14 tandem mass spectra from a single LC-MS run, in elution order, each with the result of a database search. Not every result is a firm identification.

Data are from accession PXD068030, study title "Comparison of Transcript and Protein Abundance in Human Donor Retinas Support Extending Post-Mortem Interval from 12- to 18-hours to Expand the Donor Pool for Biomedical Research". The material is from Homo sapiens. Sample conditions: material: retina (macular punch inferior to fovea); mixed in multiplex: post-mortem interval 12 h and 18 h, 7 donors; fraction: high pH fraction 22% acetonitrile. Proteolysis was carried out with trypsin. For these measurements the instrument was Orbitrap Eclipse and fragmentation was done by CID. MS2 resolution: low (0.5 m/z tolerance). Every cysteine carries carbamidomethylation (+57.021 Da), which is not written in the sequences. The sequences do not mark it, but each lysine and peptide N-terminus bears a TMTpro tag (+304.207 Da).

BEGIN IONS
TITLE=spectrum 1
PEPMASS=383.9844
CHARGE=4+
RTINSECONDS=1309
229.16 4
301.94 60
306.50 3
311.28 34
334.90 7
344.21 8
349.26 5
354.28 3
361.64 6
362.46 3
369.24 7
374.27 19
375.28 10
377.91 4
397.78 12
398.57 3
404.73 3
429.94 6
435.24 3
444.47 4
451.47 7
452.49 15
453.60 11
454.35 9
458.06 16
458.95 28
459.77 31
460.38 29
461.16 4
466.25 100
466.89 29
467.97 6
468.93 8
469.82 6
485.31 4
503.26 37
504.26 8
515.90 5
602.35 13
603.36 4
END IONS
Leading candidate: KGHVEQAR 95%
PTMs: only the fixed ones
Fragment ions:
y5(2+)	301.94
y3	374.27
b2(2+)	397.78
b3(2+)	466.25
y4	503.26
y4 M+1	504.26
b4(2+)	515.90
y5	602.35
y5 M+1	603.36

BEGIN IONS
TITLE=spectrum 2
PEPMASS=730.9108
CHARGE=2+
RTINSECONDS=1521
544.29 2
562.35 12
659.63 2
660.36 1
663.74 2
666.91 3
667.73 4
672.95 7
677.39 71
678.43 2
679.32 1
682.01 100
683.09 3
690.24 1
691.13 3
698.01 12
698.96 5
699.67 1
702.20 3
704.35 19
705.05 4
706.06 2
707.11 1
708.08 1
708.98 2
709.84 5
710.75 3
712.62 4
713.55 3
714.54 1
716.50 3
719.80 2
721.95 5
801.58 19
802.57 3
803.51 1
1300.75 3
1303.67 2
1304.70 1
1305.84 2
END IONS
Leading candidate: no peptide assigned

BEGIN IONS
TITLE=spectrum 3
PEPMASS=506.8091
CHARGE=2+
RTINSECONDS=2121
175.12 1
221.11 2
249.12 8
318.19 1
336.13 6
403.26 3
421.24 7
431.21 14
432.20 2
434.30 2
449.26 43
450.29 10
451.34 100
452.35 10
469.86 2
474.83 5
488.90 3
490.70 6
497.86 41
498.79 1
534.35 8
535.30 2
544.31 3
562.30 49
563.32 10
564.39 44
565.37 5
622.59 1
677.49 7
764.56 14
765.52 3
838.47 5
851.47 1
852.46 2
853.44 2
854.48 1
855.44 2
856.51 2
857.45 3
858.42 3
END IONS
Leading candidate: unknown

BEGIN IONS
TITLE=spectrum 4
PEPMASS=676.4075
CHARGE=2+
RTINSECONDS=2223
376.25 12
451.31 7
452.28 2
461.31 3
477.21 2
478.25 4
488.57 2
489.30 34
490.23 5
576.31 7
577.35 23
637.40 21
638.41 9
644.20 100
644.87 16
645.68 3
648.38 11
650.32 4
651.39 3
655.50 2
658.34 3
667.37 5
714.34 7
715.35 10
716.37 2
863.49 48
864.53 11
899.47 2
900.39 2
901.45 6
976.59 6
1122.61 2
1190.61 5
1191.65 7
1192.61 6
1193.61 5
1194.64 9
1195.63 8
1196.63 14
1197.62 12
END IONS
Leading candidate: AIPEGEK 35%
Fragment ions:
b1	376.25
y1	451.31
y1 M+1	452.28
a2	461.31
b2	489.30
b2 M+1	490.23
y3	637.40
y3 M+1	638.41
precursor-H2O(2+)	667.37
b4	715.35
b4 M+1	716.37
y5	863.49
y5 M+1	864.53
b6	901.45
y6	976.59

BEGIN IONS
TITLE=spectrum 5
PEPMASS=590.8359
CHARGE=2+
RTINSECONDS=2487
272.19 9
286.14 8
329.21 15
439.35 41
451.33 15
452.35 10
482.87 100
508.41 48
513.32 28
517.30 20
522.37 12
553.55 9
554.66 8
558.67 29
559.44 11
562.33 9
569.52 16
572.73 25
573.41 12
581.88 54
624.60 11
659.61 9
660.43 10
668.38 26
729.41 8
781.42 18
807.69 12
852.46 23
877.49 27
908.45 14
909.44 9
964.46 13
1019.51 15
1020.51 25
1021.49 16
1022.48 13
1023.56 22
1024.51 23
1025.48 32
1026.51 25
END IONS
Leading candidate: none found

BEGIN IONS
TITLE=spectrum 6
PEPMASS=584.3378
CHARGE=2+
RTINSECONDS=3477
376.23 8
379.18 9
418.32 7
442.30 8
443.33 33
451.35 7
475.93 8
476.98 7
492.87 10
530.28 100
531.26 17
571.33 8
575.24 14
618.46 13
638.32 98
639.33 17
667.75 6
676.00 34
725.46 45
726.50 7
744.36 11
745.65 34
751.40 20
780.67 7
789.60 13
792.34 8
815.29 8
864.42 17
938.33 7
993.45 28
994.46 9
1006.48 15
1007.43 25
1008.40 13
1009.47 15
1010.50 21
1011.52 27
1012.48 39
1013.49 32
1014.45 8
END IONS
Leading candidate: AFDIIER 70%
Fragment ions:
b1	376.23
y4	530.28
y4 M+1	531.26
precursor-H2O(2+)	575.24
b3	638.32
b3 M+1	639.33
b4	751.40
y6	792.34
b5	864.42
b6	993.45
b6 M+1	994.46

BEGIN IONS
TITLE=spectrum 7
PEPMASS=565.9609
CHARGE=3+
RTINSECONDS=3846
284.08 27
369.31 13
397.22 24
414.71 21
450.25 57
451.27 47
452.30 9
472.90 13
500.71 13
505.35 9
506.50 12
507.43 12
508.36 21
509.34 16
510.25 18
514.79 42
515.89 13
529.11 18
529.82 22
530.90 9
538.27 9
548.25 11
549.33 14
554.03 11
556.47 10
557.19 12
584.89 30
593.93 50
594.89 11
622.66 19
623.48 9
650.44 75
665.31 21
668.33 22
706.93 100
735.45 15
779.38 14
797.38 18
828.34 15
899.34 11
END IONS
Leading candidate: SYICAECGK 85%
PTMs: only the fixed ones
Fragment ions:
b4(2+)	414.71
b5(2+)	450.25
y1	451.27
y1 M+1	452.30
y2	508.36
y6(2+) or b6(2+)	514.79
b3-H2O or y3-H2O	650.44
y3 or b3	668.33
y4-H2O	779.38
y4	797.38
b4	828.34
b5	899.34

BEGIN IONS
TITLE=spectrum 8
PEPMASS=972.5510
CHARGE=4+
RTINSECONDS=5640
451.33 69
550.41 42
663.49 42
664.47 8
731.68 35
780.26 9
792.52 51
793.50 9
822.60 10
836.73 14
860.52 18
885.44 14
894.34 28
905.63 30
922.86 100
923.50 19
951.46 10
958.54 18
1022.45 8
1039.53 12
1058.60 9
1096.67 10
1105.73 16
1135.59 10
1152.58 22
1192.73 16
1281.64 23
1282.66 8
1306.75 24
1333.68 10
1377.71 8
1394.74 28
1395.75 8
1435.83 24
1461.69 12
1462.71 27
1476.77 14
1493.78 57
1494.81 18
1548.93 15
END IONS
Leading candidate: no peptide assigned

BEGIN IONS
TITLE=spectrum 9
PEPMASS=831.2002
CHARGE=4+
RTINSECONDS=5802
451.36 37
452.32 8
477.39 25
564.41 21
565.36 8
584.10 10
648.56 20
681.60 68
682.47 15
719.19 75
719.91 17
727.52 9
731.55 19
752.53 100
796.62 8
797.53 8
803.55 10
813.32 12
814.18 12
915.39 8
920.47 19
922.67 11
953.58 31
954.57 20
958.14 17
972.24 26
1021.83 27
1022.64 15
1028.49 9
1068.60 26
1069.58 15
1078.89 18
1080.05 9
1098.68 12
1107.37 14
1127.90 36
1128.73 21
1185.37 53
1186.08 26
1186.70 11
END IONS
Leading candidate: DFVDHVDTVEPIDGVVLVDPEYLK 90%
PTMs: only the fixed ones
Fragment ions:
y1	451.36
y1 M+1	452.32
y5(2+)	477.39
y2	564.41
y2 M+1	565.36
y3	727.52
b10(2+)	731.55
b14(2+)	922.67
y5	953.58
y5 M+1	954.57
b15(2+)	972.24
b16(2+)	1021.83
y6	1068.60
y6 M+1	1069.58
b18(2+)	1127.90
b19(2+)	1185.37

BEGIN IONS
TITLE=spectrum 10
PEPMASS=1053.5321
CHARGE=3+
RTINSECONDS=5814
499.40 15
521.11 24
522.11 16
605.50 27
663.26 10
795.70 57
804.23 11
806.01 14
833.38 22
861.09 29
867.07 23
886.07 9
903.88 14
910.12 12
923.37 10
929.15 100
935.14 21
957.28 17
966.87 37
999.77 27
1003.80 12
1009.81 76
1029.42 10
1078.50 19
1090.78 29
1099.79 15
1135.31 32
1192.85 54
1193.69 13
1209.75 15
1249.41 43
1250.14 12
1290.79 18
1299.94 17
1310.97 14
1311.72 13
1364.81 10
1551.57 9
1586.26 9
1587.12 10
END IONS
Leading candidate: unidentified

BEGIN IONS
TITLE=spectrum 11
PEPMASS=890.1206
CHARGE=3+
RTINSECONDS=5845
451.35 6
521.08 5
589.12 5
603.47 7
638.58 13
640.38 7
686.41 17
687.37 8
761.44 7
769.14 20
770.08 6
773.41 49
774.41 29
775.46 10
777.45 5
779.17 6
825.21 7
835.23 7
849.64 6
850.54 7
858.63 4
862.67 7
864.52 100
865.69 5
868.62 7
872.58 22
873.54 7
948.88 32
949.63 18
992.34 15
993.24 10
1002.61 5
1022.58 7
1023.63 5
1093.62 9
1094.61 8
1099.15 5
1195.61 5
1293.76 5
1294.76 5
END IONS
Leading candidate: AYQELLATVNEMDISPDEAVR 90%
PTMs: only the fixed ones
Fragment ions:
y6	686.41
y6 M+1	687.37
b11(2+)	769.14
y7	773.41
y7 M+1	774.41
b14(2+)	948.88
b15(2+)	992.34
b6	1022.58
b6 M+1	1023.63
b7	1093.62
b9	1293.76

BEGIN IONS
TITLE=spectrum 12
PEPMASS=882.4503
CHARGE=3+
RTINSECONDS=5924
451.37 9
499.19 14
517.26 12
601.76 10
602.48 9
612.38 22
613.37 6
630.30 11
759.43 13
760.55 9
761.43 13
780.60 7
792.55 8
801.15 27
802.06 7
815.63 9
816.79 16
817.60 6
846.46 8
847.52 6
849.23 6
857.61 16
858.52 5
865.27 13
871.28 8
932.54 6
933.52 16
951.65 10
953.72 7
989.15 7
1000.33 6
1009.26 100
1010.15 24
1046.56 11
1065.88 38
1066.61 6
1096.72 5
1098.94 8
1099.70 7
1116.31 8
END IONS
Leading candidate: no confident match

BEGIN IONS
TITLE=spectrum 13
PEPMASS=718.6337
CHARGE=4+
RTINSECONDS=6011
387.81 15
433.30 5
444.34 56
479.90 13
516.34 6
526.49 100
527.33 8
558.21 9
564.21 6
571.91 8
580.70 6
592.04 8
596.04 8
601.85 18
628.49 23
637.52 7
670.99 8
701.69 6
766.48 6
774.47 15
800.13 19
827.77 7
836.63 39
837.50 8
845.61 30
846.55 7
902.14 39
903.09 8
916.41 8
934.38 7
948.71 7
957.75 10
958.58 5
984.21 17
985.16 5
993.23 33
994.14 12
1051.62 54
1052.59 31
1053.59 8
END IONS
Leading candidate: QLNNLADSIEEGTMPPELVEVIR 90%
PTMs: only the fixed ones
Fragment ions:
b1	433.30
b5(2+)	444.34
b6(2+)	479.90
y4	516.34
y9(2+)	526.49
y10(2+)	592.04
y12(2+)	670.99
b11(2+)	766.48
b4	774.47
y14(2+)	800.13
b13-H2O(2+)	836.63
b13(2+)	845.61
b14-H2O(2+)	902.14
y17-H2O(2+)	948.71
y17(2+)	957.75
y18-H2O(2+)	984.21
y18(2+)	993.23
y9	1051.62
y9 M+1	1052.59

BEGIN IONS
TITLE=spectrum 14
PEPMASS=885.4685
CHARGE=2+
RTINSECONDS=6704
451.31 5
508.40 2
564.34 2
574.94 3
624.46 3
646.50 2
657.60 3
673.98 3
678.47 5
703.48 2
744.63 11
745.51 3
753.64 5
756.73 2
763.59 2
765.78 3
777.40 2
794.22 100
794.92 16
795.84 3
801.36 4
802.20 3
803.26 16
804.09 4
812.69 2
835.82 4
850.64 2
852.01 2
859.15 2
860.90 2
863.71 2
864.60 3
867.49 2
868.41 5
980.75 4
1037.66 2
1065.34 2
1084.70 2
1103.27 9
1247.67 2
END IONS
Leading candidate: unassigned